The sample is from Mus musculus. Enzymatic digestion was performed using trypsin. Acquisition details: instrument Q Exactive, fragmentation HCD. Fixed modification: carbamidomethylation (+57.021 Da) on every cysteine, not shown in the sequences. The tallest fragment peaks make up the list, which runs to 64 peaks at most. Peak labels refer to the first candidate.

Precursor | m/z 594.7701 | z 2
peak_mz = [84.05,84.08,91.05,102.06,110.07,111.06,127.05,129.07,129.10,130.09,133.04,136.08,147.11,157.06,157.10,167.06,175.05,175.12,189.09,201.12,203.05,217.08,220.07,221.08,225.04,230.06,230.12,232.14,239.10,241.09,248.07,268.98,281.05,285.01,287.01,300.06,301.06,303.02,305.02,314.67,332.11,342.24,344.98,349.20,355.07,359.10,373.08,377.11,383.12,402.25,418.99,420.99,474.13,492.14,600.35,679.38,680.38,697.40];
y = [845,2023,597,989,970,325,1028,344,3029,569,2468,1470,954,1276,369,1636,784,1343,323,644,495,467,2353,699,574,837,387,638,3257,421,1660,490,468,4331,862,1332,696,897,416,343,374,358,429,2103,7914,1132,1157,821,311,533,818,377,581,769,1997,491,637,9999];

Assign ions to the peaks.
{"84.05": "immonium E-H2O", "102.06": "immonium E", "133.04": "a1", "175.12": "y1", "220.07": "a2", "230.06": "b2-H2O", "232.14": "y2", "248.07": "b2", "332.11": "internal SED", "349.20": "y7^2", "359.10": "b3-H2O", "377.11": "b3", "402.25": "y4", "474.13": "b4-H2O", "492.14": "b4", "600.35": "y6", "680.38": "y7-NH3", "697.40": "y7"}

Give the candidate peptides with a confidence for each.
CSEDPPTGIGR (99%)

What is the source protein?
Leucine zipper protein 1 (Luzp1, Q8R4U7), residues 928 to 938.